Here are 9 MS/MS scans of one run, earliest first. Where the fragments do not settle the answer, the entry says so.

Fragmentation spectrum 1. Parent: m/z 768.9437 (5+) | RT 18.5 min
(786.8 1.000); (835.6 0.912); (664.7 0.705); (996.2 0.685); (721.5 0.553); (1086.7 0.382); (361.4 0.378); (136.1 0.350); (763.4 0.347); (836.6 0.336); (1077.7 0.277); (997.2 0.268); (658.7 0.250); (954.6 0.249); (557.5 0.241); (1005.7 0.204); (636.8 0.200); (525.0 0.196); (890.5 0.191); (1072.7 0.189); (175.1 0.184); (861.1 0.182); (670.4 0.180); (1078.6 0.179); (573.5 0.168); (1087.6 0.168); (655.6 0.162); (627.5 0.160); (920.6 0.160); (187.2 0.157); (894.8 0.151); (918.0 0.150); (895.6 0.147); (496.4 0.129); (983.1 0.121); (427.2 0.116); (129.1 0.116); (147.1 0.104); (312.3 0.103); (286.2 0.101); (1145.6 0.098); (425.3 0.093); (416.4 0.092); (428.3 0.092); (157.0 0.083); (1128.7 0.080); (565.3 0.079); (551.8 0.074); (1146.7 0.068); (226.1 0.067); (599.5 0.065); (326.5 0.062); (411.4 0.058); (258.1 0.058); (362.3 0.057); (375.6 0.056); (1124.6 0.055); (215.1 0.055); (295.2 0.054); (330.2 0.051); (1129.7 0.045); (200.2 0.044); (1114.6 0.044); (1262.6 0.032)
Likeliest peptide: SSEPVREDSSGMHHENQTYPPYS(ph)PQAQPQAIHR 75%; alternatively SSEPVREDSSGMHHENQTYPPY(ph)SPQAQPQAIHR 25%
Localization is not certain.
Annotation, assuming the first: y14-H3PO4++ or y13++ = 786.8; y14++ = 835.6; b18-H2O++ = 996.2; y6 = 721.5; b19++ = 1086.7; y6++ = 361.4; imm(Y) = 136.1; b19-H2O++ = 1077.7; b17++ = 954.6; b17+++ = 636.8; y9++ = 525.0; b16++ = 890.5; y1 or b2 = 175.1; b18+++ = 670.4; y10++ = 573.5; y8 = 920.6; y4 = 496.4; a2 = 147.1; y2 = 312.3; b3-H2O = 286.2; y10 = 1145.6; y3 = 425.3; y10-NH3 = 1128.7; y10 isotope = 1146.7; y2-NH3 = 295.2; y10-NH3 isotope = 1129.7; b12 = 1262.6

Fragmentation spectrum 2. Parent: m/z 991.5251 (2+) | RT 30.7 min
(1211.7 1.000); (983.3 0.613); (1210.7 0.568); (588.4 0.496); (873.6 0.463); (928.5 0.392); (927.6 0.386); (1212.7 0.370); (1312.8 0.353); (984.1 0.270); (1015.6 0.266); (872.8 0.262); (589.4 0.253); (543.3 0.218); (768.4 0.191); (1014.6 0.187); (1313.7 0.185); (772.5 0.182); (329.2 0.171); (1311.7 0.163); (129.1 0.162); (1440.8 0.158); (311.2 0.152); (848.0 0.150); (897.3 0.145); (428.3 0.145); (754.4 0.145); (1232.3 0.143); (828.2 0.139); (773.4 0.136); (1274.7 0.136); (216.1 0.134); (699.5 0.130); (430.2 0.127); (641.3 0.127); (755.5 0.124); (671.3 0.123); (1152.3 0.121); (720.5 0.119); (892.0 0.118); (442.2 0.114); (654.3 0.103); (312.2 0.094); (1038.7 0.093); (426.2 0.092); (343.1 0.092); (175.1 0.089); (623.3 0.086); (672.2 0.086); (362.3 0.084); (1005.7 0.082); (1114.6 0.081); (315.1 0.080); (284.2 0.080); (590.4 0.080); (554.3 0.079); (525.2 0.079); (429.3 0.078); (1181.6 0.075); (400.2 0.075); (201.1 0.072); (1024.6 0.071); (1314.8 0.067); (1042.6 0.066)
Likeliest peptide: LSQVN(deam)GATPVSPIEPESKK 95%
Annotation: y11 = 1210.7; y5 = 588.4; y8 = 927.6; y5 isotope = 589.4; b5 = 543.3; y9 = 1014.6; b8 = 772.5; b3 = 329.2; y12 = 1311.7; y1-H2O = 129.1; b3-H2O = 311.2; b4 = 428.3; b8-H2O = 754.4; y6-H2O = 699.5; b7 = 671.3; y14++ = 720.5; b7-NH3 = 654.3; y3 = 362.3; b5-H2O = 525.2; a4 = 400.2; b2 = 201.1

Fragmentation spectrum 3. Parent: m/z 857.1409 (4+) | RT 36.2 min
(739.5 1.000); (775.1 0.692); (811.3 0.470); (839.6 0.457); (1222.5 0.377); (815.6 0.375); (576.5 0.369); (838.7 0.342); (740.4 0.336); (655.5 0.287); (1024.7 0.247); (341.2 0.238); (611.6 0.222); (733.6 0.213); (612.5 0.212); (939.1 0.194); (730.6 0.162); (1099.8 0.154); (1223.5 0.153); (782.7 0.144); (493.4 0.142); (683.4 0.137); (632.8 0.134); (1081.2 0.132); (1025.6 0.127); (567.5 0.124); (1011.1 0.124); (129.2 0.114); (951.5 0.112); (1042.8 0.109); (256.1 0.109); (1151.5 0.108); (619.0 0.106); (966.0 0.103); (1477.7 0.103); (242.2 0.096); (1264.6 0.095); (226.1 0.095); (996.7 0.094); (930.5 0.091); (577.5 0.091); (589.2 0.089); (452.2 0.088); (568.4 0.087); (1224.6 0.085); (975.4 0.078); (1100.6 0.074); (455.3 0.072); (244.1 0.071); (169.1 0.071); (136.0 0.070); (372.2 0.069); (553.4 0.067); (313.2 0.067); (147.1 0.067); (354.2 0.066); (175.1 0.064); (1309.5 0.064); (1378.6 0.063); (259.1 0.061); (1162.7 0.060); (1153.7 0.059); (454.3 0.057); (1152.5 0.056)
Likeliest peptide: ANGHSTDQPQDLLGNSLQAPASPSSSTSSHCSSR selected as M+1 85%
Annotation: y15++ = 739.5; b15++ or y16++ = 775.1; b8 = 811.3; y12 = 1222.5; b11++ = 576.5; y17++ = 838.7; y13++ = 655.5; y21++ = 1024.7; y19++ or b18++ = 939.1; y12 isotope = 1223.5; b7 = 683.4; b12++ = 632.8; y22++ = 1081.2; y9 = 951.5; b11 = 1151.5; y15 = 1477.7; b12 = 1264.6; b3-NH3 = 226.1; y5 = 589.2; y4 = 452.2; y2-H2O = 244.1; b2-NH3 = 169.1; y13 = 1309.5; b11 isotope = 1152.5

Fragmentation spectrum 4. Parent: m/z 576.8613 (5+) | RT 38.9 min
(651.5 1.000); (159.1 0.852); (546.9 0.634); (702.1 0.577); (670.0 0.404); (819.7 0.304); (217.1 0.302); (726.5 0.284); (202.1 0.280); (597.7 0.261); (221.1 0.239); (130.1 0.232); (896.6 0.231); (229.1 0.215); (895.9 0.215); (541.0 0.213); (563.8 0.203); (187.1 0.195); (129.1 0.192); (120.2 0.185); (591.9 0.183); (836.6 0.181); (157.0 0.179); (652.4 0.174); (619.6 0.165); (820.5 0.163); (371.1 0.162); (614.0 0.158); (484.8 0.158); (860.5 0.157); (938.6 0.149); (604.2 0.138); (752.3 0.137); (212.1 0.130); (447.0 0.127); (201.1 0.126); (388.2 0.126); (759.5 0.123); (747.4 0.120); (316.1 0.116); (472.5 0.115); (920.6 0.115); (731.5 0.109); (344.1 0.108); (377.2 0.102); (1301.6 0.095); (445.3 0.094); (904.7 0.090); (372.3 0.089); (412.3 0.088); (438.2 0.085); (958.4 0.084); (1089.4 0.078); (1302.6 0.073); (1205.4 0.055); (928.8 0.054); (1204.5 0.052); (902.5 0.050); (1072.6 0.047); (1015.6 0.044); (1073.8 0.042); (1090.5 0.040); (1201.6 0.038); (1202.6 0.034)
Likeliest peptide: SNWEAGNTFTC(diox)SVLHEGLHNHHTEK 80%
Annotation: y5 = 651.5; imm(W) = 159.1; y14+++ = 546.9; y18-H2O+++ = 702.1; y11++ = 670.0; y14++ = 819.7; y12++ = 726.5; b2 = 202.1; y1-NH3 = 130.1; b16-H2O++ = 895.9; y1-H2O = 129.1; imm(F) = 120.2; y15+++ = 591.9; y5 isotope = 652.4; b3-NH3 = 371.1; y12+++ = 484.8; b8 = 860.5; b3 = 388.2; y6-H2O = 747.4; y3 = 377.2; y7 = 902.5; y9 = 1072.6; y8 = 1015.6; y10 = 1201.6; y10 isotope = 1202.6

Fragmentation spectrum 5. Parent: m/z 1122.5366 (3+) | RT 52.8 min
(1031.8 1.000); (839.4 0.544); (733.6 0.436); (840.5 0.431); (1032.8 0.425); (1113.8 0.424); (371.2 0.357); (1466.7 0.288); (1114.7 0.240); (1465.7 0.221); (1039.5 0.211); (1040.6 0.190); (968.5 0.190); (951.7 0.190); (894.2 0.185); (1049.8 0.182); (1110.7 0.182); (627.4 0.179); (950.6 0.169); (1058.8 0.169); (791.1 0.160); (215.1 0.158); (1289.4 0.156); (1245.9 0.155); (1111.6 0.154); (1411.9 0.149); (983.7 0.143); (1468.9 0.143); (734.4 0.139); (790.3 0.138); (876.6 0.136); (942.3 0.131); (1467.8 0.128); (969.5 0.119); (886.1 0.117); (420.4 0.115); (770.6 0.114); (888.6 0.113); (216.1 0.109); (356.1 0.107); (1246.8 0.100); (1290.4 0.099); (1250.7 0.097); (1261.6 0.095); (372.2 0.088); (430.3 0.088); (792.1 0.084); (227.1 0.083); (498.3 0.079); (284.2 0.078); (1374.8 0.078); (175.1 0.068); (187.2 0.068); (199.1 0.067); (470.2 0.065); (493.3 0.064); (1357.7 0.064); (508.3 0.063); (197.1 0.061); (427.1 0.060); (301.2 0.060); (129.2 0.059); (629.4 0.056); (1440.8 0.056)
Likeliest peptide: LTSQGGPFSSQ(deam)ASGHSGSLLPEEAAEPQQDPVR 30%; alternatively LTSQGGPFSSQASGHSGSLLPEEAAEPQQ(deam)DPVR 15%; alternatively LTSQGGPFSSQASGHSGSLLPEEAAEPQ(deam)QDPVR 15%; alternatively LTSQGGPFSSQASGHSGSLLPEEAAEPQQDPVR selected as M+1 10%
Annotation, assuming the first: y7 = 839.4; y13++ = 733.6; y3 = 371.2; y13 = 1465.7; y9 = 1039.5; y8 = 968.5; y10 = 1110.7; b2 = 215.1; y24++ = 1245.9; y10 isotope = 1111.6; y27++ = 1411.9; y29++ = 1468.9; y8 isotope = 969.5; y7++ = 420.4; y3 isotope = 372.2; b4 = 430.3; b3-H2O = 284.2; y1 = 175.1; a2 = 187.2; b5-NH3 = 470.2; b2-H2O = 197.1

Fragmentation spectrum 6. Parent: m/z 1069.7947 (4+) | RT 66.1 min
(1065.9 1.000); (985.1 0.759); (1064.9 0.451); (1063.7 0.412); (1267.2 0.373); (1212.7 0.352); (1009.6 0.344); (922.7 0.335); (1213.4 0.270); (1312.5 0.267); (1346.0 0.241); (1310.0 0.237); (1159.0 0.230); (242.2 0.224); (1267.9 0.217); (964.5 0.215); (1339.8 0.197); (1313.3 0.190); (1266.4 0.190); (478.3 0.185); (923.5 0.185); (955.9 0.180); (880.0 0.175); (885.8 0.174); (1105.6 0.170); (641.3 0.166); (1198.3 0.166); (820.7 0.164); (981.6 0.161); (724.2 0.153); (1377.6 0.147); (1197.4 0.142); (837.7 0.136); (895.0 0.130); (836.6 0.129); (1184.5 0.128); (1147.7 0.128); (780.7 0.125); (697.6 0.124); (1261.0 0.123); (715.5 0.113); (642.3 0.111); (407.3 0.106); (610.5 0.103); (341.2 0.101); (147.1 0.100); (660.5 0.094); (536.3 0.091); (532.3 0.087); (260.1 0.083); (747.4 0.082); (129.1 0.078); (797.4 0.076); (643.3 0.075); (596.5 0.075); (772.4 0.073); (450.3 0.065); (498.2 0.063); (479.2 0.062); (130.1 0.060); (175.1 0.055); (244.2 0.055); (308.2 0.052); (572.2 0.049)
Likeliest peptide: IQVHYYEDGNVQLVSHKDIQDSLTVSNEVQTAKEFIK selected as M+1 65%; alternatively IQVHYYEDGN(deam)VQLVSHKDIQDSLTVSNEVQTAKEFIK 10%; alternatively IQVHYYEDGNVQ(deam)LVSHKDIQDSLTVSNEVQTAKEFIK 5%
Annotation, assuming the first: precursor-H2O++++ = 1064.9; y9 or b18++ = 1063.7; y32+++ = 1212.7; y34+++ = 1312.5; b2 = 242.2; y8 = 964.5; b4 = 478.3; b9 = 1105.6; b5 = 641.3; b12++ = 724.2; y21++ = 1197.4; b23+++ = 895.0; y7 = 836.6; b20++ = 1184.5; b13++ = 780.7; y12++ = 697.6; y3 = 407.3; b10++ = 610.5; b3 = 341.2; y1 = 147.1; y4 = 536.3; y9++ = 532.3; y2 = 260.1; b19+++ or y13++ = 747.4; y1-H2O = 129.1; y14++ = 797.4; a4 = 450.3; b4 isotope = 479.2

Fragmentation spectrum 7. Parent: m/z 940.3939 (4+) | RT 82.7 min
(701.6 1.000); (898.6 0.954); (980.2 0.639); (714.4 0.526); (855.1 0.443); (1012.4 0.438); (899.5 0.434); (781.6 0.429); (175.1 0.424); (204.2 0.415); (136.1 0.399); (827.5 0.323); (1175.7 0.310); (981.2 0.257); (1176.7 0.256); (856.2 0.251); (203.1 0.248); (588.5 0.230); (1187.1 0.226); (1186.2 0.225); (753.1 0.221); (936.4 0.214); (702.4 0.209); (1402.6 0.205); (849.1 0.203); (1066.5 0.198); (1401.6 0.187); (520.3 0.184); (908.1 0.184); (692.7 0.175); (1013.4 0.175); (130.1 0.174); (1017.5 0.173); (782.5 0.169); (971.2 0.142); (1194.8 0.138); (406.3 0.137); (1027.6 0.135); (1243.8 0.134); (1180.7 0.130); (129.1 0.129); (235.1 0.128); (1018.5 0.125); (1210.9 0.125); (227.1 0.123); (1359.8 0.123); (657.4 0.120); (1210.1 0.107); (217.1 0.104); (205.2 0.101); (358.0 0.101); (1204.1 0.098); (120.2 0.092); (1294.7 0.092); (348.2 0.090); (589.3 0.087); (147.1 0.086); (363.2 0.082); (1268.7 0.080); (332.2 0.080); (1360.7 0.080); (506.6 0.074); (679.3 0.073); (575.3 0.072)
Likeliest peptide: MACGAE(-h2o)FSM(ox)LMDCKGNLYSFGCPEYGQLGHNSDGK 35%; alternatively MACGAEFS(-h2o)M(ox)LMDCKGNLYSFGCPEYGQLGHNSDGK 35%; alternatively MACGAE(-h2o)FSMLM(ox)DCKGNLYSFGCPEYGQLGHNSDGK 10%; alternatively MACGAEFSM(ox)LMD(-h2o)CKGNLYSFGCPEYGQLGHNSDGK 10%
Localization is not certain.
Annotation, assuming the first: y13++ = 701.6; y17++ = 898.6; y18++ = 980.2; y7 = 714.4; y16++ = 855.1; y10 = 1012.4; y15++ = 781.6; a2 = 175.1; y2 = 204.2; imm(Y) = 136.1; y8 = 827.5; y11 = 1175.7; y11 isotope = 1176.7; b2 = 203.1; y11++ = 588.5; y14++ = 753.1; b26++ = 1402.6; y13 = 1401.6; y5 = 520.3; y10 isotope = 1013.4; y1-NH3 = 130.1; y18-H2O++ = 971.2; y4 = 406.3; y19-H2O++ = 1027.6; y1-H2O = 129.1; y6 = 657.4; y34+++ = 1210.1; imm(F) = 120.2; y1 = 147.1; b4 = 363.2; y10++ = 506.6

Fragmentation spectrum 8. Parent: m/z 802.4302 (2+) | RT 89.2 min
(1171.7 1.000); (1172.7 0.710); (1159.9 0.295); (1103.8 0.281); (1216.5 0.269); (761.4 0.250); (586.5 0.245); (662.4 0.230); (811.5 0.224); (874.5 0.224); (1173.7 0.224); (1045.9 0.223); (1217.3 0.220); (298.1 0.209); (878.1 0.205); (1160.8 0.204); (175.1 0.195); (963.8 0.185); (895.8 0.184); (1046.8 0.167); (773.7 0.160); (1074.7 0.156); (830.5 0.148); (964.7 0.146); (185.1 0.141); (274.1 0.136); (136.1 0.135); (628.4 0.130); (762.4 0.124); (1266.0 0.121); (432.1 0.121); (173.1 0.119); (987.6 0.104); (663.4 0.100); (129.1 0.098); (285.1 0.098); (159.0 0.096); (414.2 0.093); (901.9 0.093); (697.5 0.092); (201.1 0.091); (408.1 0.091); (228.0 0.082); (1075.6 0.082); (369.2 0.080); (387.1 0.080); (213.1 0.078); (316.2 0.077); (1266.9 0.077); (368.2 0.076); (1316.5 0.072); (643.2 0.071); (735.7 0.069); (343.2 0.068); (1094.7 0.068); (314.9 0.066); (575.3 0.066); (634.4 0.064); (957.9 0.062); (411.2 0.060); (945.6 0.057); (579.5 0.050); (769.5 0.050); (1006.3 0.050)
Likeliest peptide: ASSGEPSLLVSWLTR selected as M+1 99%
Annotation: y10 = 1171.7; y10 isotope = 1172.7; y6 = 761.4; y10++ = 586.5; y5 = 662.4; y7 = 874.5; y1 = 175.1; y9 = 1074.7; y6 isotope = 762.4; b5 = 432.1; y8 = 987.6; y5 isotope = 663.4; b4-H2O = 285.1; b5-H2O = 414.2; b3-H2O = 228.0; y9 isotope = 1075.6; y4 = 575.3

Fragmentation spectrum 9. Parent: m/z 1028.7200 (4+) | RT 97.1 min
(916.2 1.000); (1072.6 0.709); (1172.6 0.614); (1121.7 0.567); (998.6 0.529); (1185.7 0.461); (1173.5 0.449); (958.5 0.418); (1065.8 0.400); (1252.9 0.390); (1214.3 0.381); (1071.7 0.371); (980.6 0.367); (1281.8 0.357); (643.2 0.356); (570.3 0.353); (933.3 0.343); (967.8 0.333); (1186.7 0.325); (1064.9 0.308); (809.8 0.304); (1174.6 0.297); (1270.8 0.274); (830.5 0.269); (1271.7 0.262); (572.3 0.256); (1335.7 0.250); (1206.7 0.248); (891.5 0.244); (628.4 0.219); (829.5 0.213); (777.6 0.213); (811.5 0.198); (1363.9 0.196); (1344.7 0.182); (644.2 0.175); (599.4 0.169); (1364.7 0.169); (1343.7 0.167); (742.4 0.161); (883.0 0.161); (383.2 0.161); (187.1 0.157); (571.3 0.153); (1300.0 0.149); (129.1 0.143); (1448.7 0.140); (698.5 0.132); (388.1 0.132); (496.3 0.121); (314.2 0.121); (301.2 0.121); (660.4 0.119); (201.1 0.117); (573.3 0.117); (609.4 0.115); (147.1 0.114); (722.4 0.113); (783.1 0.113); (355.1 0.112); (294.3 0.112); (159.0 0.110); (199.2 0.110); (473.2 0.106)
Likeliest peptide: DQGSRHDSEQDN(-nh3)SDNNTIFVQGLGENVTIESVADYFK 45%; alternatively DQGSRHDSEQDNSDN(-nh3)NTIFVQGLGENVTIESVADYFK 10%; alternatively DQGSRHDSEQDNSDNN(-nh3)TIFVQGLGENVTIESVADYFK 5%
Localization is not certain.
Annotation, assuming the first: b19++ = 1072.6; y10 = 1172.6; b20++ = 1121.7; b18++ = 998.6; y10 isotope = 1173.5; y8 = 958.5; y9 = 1071.7; y5 = 643.2; y11 = 1271.7; y4 = 572.3; b11++ = 628.4; y7 = 829.5; y7-H2O = 811.5; b25++ = 1363.9; y5 isotope = 644.2; y6 = 742.4; b24++ = 1300.0; y1-H2O = 129.1; b4 = 388.1; b3 = 301.2; y4 isotope = 573.3; y1 = 147.1; y2 = 294.3

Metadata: Organism of origin: Mus musculus. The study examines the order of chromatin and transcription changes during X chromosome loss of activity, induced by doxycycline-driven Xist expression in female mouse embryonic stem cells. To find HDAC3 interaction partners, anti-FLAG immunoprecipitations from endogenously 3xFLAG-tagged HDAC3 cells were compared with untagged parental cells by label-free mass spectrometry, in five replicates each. Proteolysis: trypsin. Precursors were fragmented using HCD; instrument: Orbitrap Fusion. Fragment tolerance: 0.5 m/z.